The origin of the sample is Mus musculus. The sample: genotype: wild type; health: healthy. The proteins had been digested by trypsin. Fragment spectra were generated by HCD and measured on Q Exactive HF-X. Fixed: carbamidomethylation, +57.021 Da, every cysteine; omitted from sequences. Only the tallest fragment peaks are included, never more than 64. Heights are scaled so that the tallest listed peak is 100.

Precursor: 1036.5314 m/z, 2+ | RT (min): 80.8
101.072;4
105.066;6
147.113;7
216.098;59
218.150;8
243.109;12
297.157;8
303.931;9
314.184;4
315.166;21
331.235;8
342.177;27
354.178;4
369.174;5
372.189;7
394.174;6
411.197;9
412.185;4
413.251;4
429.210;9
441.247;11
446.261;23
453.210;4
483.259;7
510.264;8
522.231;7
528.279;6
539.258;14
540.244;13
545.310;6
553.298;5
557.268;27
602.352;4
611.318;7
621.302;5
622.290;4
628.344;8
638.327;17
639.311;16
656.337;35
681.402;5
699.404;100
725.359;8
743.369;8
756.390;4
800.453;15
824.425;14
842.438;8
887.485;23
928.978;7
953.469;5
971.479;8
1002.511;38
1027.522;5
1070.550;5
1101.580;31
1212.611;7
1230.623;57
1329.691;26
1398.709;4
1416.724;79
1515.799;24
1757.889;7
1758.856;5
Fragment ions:
147.113 → y1
218.150 → y2
331.235 → y3
446.261 → y4
602.352 → y6
699.404 → y7
800.453 → y8
887.485 → y9
1002.511 → y10
1101.580 → y11
1230.623 → y12
1329.691 → y13
1416.724 → y14
1515.799 → y15
1757.889 → y18
928.978 → y19^2
216.098 → b2
315.166 → b3
372.189 → b4
429.210 → b5
557.268 → b6
656.337 → b7
743.369 → b8
842.438 → b9
971.479 → b10
1070.550 → b11
1212.611 → y12-18
1398.709 → y14-18
297.157 → b3-18
354.178 → b4-18
411.197 → b5-18
412.185 → b5-17
539.258 → b6-18
540.244 → b6-17
638.327 → b7-18
639.311 → b7-17
725.359 → b8-18
824.425 → b9-18
953.469 → b10-18
628.344 → a7
1027.522 → p-18^2
243.109 → GGQ internal
342.177 → QVGG internal
369.174 → PGVD internal
553.298 → PGVDLA internal
101.072 → imm(Q)
ID: SQVGGQVSVEVDSTPGVDLAK
Conf.: firm, 99%
Molecular formula: C87H146N24O34 | Bonds covered: 18 of 20 | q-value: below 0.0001 | Protein match: Keratin, type I cytoskeletal 19 (Krt19, P19001) | Residues whose order the peaks leave open: S1-Q2, G16-V17